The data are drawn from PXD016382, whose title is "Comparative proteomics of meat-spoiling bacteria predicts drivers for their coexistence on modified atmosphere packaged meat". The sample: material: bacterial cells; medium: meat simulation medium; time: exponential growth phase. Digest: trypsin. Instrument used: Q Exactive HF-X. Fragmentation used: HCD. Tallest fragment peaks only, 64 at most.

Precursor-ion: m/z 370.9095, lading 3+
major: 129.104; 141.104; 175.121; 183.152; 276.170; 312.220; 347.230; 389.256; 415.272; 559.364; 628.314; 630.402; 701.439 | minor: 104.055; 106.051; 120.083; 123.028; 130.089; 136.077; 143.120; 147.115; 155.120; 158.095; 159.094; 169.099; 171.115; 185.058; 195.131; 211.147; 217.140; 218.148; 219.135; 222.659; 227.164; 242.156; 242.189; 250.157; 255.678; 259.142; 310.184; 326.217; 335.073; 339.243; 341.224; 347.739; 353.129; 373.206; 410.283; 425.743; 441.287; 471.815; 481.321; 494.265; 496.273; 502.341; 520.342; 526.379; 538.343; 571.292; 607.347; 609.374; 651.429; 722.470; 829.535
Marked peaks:
- 175.121: y1
- 276.170: y2
- 389.256: y3
- 195.131: y3^2
- 502.341: y4
- 559.364: y5
- 630.402: y6
- 701.439: y7
- 829.535: y8
- 415.272: y8^2
- 471.815: y9^2
- 520.342: y10^2
- 347.230: y10^3
- 169.099: b2
- 410.283: b4
- 481.321: b5
- 609.374: b7
- 722.470: b8
- 158.095: y1-NH3
- 259.142: y2-NH3
- 141.104: a2
- 143.120: int GL-CO
- 171.115: int GL
- 183.152: int PL-CO
- 211.147: int PL
- 242.189: int LK
- 339.243: int PLK
- 538.343: int PLKAAG
Top candidate: APLKAAGLLTR
Probability: 99%
Calculated monoisotopic mass: 1109.6921 Da | Observed mass: 1109.707 Da | Order taken from the database: none